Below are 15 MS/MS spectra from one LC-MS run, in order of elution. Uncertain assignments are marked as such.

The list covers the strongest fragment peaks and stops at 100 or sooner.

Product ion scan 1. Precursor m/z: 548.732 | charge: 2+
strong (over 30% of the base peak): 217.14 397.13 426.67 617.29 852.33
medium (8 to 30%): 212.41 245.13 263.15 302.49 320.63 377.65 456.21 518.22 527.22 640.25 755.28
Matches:
* MLPDKDC(cys)R, strong
Backbone bonds with an ion: 4 of 7 | Precursor neutral mass: 1095.449 Da
Labelled peaks: a2 at 217.14, b2 at 245.13, y4^2 at 320.63, y2 at 397.13, y6^2 at 426.67, int(PDKD) at 456.21, y4 at 640.25, y5 at 755.28, y6 at 852.33

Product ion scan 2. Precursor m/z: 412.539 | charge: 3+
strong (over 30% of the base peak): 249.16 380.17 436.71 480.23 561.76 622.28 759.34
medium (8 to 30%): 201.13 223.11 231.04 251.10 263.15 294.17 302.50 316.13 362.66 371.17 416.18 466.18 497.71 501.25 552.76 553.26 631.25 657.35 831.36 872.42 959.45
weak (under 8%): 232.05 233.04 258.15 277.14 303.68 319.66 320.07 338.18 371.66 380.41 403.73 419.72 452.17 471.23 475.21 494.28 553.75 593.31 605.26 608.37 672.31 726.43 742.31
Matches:
* LYSIHRPC(cys)K, strong
Backbone bonds with an ion: 6 of 8 | Precursor neutral mass: 1234.595 Da
Labelled peaks: int(SI) at 201.13, int(YS-CO) at 223.11, a2 at 249.16, int(YS) at 251.10, int(HR) at 294.17, int(PC(cys)) at 320.07, int(SIH) at 338.18, y5-NH3^2 at 371.66, y5^2 at 380.17, y6^2 at 436.71, y3 at 466.18, y7-H2O^2 at 471.23, y7^2 at 480.23, int(SIHR) at 494.28, int(YSIH) at 501.25, y8-H2O^2 at 552.76, y8-H2O^2 iso1 at 553.26, y8^2 at 561.76, y4-NH3 at 605.26, y4 at 622.28, y5-NH3 at 742.31, y5 at 759.34, y6 at 872.42, y7 at 959.45

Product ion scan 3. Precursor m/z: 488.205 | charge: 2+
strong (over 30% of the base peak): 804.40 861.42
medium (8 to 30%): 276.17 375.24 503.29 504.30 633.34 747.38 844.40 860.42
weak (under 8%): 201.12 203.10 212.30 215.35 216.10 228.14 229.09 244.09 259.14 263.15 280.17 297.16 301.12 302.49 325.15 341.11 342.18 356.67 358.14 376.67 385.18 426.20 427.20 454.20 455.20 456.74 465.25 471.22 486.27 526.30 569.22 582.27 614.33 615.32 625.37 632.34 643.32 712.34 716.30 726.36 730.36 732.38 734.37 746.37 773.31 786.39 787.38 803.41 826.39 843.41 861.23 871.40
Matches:
* TTGFC(cys)ATR, weak
Precursor neutral mass: 974.395 Da
Labelled peaks: b2 at 203.10, y2-NH3 at 259.14, y2 at 276.17, y4 at 569.22, y6 at 773.31

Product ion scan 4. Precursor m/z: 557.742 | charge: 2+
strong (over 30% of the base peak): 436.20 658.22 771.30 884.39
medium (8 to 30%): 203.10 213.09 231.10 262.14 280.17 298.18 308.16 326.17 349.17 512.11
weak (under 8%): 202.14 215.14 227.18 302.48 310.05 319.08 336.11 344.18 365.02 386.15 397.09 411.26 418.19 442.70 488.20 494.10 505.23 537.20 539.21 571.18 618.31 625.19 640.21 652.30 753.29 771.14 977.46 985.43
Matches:
* ETILC(cys)SSDK, strong
Backbone bonds with an ion: 7 of 8 | Precursor neutral mass: 1113.469 Da
Labelled peaks: a2 at 203.10, b2-H2O at 213.09, int(TI) at 215.14, int(IL) at 227.18, b2 at 231.10, y2 at 262.14, b3-H2O at 326.17, int(LC(cys)) at 336.11, b3 at 344.18, y3 at 349.17, y6^2 at 386.15, int(C(cys)SS) at 397.09, y4-H2O at 418.19, y4 at 436.20, y7^2 at 442.70, int(C(cys)SSD) at 512.11, y5-H2O at 640.21, y5 at 658.22, y6-H2O at 753.29, y6 at 771.30, y7 at 884.39, y8 at 985.43

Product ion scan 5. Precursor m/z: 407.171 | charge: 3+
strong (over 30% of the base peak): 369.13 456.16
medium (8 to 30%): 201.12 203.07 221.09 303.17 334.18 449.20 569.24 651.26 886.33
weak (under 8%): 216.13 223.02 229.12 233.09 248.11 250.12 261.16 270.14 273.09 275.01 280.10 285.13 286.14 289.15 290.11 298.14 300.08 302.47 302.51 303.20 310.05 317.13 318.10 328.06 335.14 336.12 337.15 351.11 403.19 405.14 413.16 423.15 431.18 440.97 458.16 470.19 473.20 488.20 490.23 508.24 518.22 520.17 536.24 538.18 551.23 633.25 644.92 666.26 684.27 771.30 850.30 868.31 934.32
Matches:
* YGLDSDLSC(cys)K, strong
Backbone bonds with an ion: 7 of 9 | Precursor neutral mass: 1218.491 Da
Labelled peaks: int(LS) at 201.12, int(DS) at 203.07, b2 at 221.09, int(LD) at 229.12, y4^2 at 285.13, int(GLD) at 286.14, int(DSD-H2O) at 300.08, int(SC(cys)) at 310.05, int(DSD) at 318.10, b3 at 334.18, y2-H2O at 351.11, y2 at 369.13, int(LDSD) at 431.18, b4 at 449.20, y3 at 456.16, a5 at 508.24, b5-H2O at 518.22, b5 at 536.24, y4-H2O at 551.23, y4 at 569.24, b6-H2O at 633.25, b6 at 651.26, y5-H2O at 666.26, y5 at 684.27, y6 at 771.30, y7-H2O at 868.31, y7 at 886.33

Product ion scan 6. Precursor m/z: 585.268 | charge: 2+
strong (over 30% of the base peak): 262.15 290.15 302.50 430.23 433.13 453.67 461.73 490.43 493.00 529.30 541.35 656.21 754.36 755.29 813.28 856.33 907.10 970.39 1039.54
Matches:
* LSLTVC(cys)GDSR, weak
Precursor neutral mass: 1168.521 Da
Labelled peaks: y2 at 262.15, y5 at 656.21, y6 at 755.29, y7 at 856.33

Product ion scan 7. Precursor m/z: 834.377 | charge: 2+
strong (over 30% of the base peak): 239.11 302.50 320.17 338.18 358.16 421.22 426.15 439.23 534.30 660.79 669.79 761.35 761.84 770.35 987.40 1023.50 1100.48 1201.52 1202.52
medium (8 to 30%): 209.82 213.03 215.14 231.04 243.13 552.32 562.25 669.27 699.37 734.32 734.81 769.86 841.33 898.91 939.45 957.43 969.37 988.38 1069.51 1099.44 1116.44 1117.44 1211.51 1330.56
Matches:
* SLHTLFGDELC(gsh)K, very weak
Precursor neutral mass: 1666.739 Da
Labelled peaks: b3-H2O at 320.17, b3 at 338.18, int(DEL) at 358.16, b4-H2O at 421.22, b4 at 439.23, b5-H2O at 534.30, b5 at 552.32, b6 at 699.37, y10^2 at 734.32, y10^2 iso1 at 734.81, y6 at 969.37, y7 at 1116.44, y7 iso1 at 1117.44, y8-H2O at 1211.51, y9 at 1330.56

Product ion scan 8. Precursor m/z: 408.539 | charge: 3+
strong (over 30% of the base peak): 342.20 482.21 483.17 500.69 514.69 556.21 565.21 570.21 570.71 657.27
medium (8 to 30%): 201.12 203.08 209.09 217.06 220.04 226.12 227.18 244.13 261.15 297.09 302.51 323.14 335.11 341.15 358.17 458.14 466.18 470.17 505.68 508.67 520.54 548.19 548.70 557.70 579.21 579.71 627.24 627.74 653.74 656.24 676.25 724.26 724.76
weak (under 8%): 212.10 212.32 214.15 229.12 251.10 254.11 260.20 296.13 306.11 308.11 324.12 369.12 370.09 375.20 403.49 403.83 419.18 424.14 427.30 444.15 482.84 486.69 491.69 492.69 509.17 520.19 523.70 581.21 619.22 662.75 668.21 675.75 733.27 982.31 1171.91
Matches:
* ILDILGETC(cys)K, weak
Precursor neutral mass: 1222.595 Da
Labelled peaks: b2 at 227.18, b3 at 342.20, y2 at 369.12, y3 at 470.17, y4-H2O at 581.21, y5 at 656.24

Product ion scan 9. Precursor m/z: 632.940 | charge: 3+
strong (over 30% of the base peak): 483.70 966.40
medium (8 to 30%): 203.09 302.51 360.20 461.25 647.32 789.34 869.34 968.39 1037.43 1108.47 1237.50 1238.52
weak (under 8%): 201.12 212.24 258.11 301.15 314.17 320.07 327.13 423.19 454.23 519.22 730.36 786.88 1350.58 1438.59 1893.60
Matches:
* MAADASLEAAPC(cys)WTGAGR, strong
Backbone bonds with an ion: 10 of 17 | Precursor neutral mass: 1895.798 Da
Labelled peaks: int(SL) at 201.12, b2 at 203.09, int(AAD) at 258.11, int(LEA) at 314.17, int(PC(cys)) at 320.07, y4 at 360.20, y5 at 461.25, y8^2 at 483.70, y9^2 at 519.22, y6 at 647.32, b8 at 789.34, y7 at 869.34, y8 at 966.40, y9 at 1037.43, y10 at 1108.47, y11 at 1237.50, y12 at 1350.58

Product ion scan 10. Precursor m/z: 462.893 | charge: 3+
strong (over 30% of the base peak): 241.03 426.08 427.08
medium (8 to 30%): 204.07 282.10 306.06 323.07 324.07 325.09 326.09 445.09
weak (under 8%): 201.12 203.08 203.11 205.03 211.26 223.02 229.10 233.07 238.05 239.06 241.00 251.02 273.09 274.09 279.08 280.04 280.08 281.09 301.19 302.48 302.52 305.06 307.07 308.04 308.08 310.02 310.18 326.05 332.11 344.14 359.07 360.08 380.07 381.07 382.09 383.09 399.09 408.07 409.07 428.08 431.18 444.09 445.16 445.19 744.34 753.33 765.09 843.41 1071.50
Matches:
* VTDDLVC(cys)LVYK, very weak
Precursor neutral mass: 1385.657 Da
Labelled peaks: b2 at 201.12, y2 at 310.18, b4 at 431.18, y5 at 744.34, y6 at 843.41, y8 at 1071.50

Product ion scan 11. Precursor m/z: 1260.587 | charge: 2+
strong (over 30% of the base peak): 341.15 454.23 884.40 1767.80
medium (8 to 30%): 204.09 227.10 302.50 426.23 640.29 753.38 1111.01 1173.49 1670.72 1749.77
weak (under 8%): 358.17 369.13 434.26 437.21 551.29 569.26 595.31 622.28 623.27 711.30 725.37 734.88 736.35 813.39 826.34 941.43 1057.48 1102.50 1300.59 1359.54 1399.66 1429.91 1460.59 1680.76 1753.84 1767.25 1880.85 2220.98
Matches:
* DAIPENLPPLTADFAEDKDVC(cys)K, weak
Precursor neutral mass: 2519.159 Da
Labelled peaks: int(PE) at 227.10, int(PEN) at 341.15, y2 at 369.13, int(IPEN) at 454.23, b6-H2O at 622.28, b6-NH3 at 623.27, b6 at 640.29, y5 at 711.30, b7-NH3 at 736.35, b7 at 753.38, y6 at 826.34, y15^2 at 884.40, y19-NH3^2 at 1102.50, y19^2 at 1111.01, y9 at 1173.49, y11 at 1359.54, y12 at 1460.59, y14 at 1670.72, y15-H2O at 1749.77, y15 at 1767.80, y16 at 1880.85, y19 at 2220.98

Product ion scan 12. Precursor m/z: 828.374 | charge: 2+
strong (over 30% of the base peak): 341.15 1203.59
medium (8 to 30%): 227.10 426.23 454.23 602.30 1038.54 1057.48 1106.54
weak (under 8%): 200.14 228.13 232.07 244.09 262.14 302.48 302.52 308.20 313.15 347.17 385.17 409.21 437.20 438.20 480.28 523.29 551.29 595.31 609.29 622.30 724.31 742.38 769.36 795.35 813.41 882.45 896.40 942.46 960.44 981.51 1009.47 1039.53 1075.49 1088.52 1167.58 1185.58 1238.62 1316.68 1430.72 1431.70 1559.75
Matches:
* GECQAEGVLFFQGDR, strong
Backbone bonds with an ion: 8 of 14 | Precursor neutral mass: 1654.733 Da
Labelled peaks: y3 at 347.17, y5 at 622.30, y6 at 769.36, y7 at 882.45, y8 at 981.51, y9 at 1038.54, y10 at 1167.58, y11 at 1238.62

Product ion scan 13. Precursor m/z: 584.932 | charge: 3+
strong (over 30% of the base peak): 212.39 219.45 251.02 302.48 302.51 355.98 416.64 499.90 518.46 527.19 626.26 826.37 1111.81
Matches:
* TTDFSDFLSIVGC(cys)TK, weak
Precursor neutral mass: 1751.774 Da
Labelled peaks: y4 at 527.19, y5 at 626.26, y7 at 826.37

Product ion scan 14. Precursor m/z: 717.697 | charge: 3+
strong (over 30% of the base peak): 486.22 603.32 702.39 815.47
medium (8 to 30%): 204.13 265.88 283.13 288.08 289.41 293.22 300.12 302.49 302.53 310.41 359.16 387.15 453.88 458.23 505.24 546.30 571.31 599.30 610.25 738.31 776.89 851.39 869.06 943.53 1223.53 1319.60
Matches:
* N(deam)GDVVIPSDYFQIVGGSNLR, strong
Backbone bonds with an ion: 9 of 19 | Precursor neutral mass: 2150.069 Da
Labelled peaks: b3 at 288.08, int(PSD) at 300.12, a4 at 359.16, b4 at 387.15, a5 at 458.23, b5 at 486.22, y5 at 546.30, a6 at 571.31, b6 at 599.30, y6 at 603.32, int(PSDYF) at 610.25, y7 at 702.39, int(PSDYFQ) at 738.31, y14^2 at 776.89, y8 at 815.47, y9 at 943.53

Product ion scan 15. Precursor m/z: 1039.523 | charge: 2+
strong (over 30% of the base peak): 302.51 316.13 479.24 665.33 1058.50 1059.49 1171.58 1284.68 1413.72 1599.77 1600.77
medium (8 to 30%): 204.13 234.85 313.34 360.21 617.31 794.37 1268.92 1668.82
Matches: none found
Precursor neutral mass: 2077.031 Da

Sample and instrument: The sample was obtained from Homo sapiens. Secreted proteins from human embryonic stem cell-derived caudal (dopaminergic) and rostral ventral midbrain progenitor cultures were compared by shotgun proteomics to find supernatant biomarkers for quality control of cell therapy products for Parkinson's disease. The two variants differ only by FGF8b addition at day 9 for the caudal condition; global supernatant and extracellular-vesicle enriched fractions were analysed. Experimental condition: method: label-free LC-MS/MS, Q Exactive HF-X. Protease for the digest: trypsin. Which fragmentation method? HCD.